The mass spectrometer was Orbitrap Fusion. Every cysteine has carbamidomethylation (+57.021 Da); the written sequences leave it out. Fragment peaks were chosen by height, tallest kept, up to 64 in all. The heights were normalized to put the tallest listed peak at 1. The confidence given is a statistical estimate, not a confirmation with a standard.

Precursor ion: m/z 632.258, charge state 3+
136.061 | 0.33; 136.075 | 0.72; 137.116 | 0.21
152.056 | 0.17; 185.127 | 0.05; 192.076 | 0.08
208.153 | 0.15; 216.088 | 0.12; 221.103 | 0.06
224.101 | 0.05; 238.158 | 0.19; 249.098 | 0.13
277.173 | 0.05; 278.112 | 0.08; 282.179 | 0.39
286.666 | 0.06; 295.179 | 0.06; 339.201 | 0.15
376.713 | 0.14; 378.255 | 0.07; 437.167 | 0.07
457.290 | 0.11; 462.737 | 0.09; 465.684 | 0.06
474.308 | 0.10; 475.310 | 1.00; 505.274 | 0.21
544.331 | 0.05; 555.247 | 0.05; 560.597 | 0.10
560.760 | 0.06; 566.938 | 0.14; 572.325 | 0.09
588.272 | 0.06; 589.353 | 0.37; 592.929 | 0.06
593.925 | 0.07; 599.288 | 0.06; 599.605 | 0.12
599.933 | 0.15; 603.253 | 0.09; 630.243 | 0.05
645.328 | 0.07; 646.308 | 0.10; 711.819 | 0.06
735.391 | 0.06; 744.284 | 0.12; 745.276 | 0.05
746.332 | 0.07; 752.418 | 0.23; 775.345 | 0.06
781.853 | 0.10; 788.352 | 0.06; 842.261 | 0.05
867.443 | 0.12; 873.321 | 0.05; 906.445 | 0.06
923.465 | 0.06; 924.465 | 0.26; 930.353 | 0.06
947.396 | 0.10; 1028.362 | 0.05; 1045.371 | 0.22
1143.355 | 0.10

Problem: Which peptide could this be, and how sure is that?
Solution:
1) K[+8.0142]AS[+79.9663]GS[+79.9663]ENEGDYNPGR[+10.0083]K[+8.0142] (very strong, 99%)

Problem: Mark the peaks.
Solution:
  136.075 immonium Y
  137.116 y1-H2O
  208.153 b2
  238.158 y4²⁺
  277.173 b3-H3PO4
  278.112 int. YN
  286.666 y5-NH3²⁺
  295.179 y5²⁺
  376.713 y6²⁺
  378.255 y3
  437.167 b8-H3PO4²⁺
  462.737 y8²⁺
  475.310 y4
  572.325 y5-NH3
  589.353 y5
  599.605 precursor-H3PO4³⁺
  599.933 precursor-H3PO4³⁺ 13C
  630.243 b6-H3PO4
  711.819 y13-H3PO4²⁺
  735.391 y6-NH3
  744.284 b7-H3PO4
  745.276 b7-H3PO4 13C
  752.418 y6
  842.261 b7
  867.443 y7
  873.321 b8-H3PO4
  906.445 y8-H2O
  924.465 y8
  930.353 b9-H3PO4
  1045.371 b10-H3PO4
  1143.355 b10